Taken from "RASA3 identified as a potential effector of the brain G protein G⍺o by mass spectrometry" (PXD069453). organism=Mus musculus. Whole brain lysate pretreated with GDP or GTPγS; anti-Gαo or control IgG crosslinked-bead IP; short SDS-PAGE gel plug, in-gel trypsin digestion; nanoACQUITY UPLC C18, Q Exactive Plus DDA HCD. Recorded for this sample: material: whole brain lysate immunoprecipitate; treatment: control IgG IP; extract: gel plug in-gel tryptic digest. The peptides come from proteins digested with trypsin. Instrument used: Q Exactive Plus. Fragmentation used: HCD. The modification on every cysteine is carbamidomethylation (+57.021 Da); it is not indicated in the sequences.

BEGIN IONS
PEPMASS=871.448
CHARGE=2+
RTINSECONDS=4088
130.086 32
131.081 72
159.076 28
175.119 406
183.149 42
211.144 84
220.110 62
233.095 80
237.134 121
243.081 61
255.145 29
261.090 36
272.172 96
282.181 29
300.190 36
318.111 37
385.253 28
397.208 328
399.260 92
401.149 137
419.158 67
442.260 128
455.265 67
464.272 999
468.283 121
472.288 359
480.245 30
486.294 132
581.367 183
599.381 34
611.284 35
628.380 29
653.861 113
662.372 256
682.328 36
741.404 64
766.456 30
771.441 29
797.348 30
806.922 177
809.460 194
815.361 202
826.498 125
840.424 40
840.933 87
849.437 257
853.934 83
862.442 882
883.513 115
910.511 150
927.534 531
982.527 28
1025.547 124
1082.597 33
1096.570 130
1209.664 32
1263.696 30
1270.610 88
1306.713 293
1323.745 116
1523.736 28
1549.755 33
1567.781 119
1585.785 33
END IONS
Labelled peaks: y8++ = 464.27, p-H2O++ = 862.44, y8 = 927.53, y1 = 175.12, y4 = 472.29, PLAD internal = 397.21, y12-NH3 = 1306.71, y12++ = 662.37, b8 = 815.36, y7-NH3 = 809.46, y15++ = 806.92, y8-NH3 = 910.51, b4-H2O = 401.15, y10-NH3 = 1096.57, y7 = 826.50, y9-NH3 = 1025.55, b15 = 1567.78, y12 = 1323.75, y12-NH3++ = 653.86, b12 = 1270.61, PL internal = 211.14, a2 = 233.10, GT-CO internal = 131.08, y4-NH3 = 455.27, b4 = 419.16, y14++ = 741.40, b2-H2O = 243.08, PL-CO internal = 183.15, b3 = 318.11, b7-H2O = 682.33, b2 = 261.09, b6-H2O = 611.28, b15-H2O = 1549.76, y11-NH3 = 1209.66, b8-H2O = 797.35, PLA internal = 282.18, y5 = 628.38, GT internal = 159.08
First choice: EMGTPLADTPTRPVTR
How sure: 99%
Mods: none; Chemical formula: C73H124N22O25S; Theoretical neutral mass: 1740.8829 Da; Intensity explained: 77%; Bonds covered: 9 of 15; From protein: Dihydropyrimidinase-related protein 5 (Dpysl5, Q9EQF6); Protein positions: 506-521; Order taken from the database: P5-D8, P10-T11, P13-T15